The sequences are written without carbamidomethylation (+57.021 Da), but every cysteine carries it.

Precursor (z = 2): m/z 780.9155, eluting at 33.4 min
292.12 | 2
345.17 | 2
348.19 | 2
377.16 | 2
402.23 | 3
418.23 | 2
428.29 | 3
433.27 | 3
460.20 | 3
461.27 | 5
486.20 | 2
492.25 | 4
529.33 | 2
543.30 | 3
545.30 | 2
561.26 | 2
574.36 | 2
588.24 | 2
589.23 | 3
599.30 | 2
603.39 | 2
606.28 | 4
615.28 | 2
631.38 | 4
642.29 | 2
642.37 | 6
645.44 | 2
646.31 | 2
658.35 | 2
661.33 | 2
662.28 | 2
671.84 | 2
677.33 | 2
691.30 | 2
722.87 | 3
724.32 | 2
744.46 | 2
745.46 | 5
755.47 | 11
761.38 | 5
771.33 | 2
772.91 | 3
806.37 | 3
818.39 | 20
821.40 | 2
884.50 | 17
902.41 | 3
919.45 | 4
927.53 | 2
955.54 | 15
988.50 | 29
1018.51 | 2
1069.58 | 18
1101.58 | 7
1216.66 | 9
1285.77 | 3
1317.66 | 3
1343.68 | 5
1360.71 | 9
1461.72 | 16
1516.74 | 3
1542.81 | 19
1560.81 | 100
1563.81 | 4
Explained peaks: 428.29 (y4+), 642.37 (y6+), 755.47 (y7+), 884.50 (y8+), 955.54 (y9+), 1069.58 (y10+), 1216.66 (y11+), 1360.71 (y13+), 345.17 (b4+), 492.25 (b5+), 606.28 (b6+), 677.33 (b7+), 806.37 (b8+), 919.45 (b9+), 1018.51 (b10+), 1317.66 (b13+), 1343.68 (y13-NH3+), 671.84 (y13-H2O++), 722.87 (y14-NH3++), 902.41 (b9-NH3+), 1560.81 (p+)
Top hit: VTGSFNAELVDALPK [99%]
Mods: none
Chemical formula: C70H113N17O23
Mass error: -2.0 ppm
Cleavages seen: 10 of 14
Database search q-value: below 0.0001
From protein: Hydroxyphenylpyruvate reductase (PDIGIT_LOCUS14311, A0A9W4XUH6)
Location: 67-81
Organism: Periconia digitata
Precursor neutral mass: 1559.816 Da

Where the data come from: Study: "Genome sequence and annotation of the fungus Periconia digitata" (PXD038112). The biological source of the sample is Periconia digitata. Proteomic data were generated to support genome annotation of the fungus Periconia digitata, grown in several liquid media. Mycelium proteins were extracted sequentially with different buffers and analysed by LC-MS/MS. Recorded for this sample: strain: Y3 (CNCM I-4278); material: mycelium. Digestion of the proteins employed trypsin. Acquisition instrument: timsTOF Pro.